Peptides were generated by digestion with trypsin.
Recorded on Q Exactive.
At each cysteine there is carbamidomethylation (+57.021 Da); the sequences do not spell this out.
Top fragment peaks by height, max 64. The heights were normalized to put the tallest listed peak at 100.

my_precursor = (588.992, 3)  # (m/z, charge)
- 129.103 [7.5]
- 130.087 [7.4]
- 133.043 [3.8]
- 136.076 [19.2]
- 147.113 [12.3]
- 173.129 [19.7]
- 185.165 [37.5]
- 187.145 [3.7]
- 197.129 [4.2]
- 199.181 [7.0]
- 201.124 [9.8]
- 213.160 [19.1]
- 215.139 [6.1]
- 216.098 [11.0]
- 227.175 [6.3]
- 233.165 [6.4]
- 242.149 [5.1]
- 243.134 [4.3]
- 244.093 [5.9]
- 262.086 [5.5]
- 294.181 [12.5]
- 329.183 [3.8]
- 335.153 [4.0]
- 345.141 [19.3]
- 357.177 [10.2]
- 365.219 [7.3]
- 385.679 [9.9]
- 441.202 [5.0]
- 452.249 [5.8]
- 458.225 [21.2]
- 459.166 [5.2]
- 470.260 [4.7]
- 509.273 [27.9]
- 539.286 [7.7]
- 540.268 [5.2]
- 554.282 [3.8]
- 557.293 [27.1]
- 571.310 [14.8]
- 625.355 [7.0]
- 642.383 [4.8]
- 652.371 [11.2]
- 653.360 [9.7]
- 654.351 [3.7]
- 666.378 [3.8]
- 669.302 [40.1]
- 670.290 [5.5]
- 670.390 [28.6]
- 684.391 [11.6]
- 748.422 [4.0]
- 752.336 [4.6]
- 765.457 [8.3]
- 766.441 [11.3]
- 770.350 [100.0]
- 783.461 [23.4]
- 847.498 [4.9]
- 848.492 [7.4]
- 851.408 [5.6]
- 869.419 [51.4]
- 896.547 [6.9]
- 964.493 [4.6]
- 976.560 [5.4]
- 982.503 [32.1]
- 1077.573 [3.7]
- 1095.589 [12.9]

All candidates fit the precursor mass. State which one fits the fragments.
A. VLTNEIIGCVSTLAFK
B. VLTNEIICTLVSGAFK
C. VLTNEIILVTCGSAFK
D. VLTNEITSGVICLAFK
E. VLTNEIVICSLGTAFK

C, peptide VLTNEIILVTCGSAFK. Count of matched b and y ions: 11 for A, 10 for B, 16 for C, 7 for D and 7 for E.

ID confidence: firm
What each peak is:
129.103 → y1-H2O+
130.087 → y1-NH3+
133.043 → imm(C(cam))
147.113 → y1+
173.129 → int(VT-CO)
185.165 → a2+
187.145 → int(LT-CO)
197.129 → int(LT-H2O)
199.181 → int(II-CO)
201.124 → int(VT)
213.160 → b2+
215.139 → int(LT)
216.098 → int(TN)
227.175 → int(II)
243.134 → int(EI)
244.093 → int(NE)
262.086 → int(TC)
294.181 → y2+
329.183 → int(LTN)
335.153 → y6++
345.141 → int(TNE)
357.177 → int(NEI)
365.219 → y3+
385.679 → y7++
452.249 → y4+
458.225 → int(LTNE)
470.260 → int(NEII)
509.273 → y5+
539.286 → b5-H2O+
540.268 → b5-NH3+
557.293 → b5+
652.371 → b6-H2O+
669.302 → y6+
752.336 → y7-H2O+
765.457 → b7-H2O+
766.441 → b7-NH3+
770.350 → y7+
783.461 → b7+
851.408 → y8-H2O+
869.419 → y8+
896.547 → b8+
964.493 → y9-H2O+
982.503 → y9+
1077.573 → y10-H2O+
1095.589 → y10+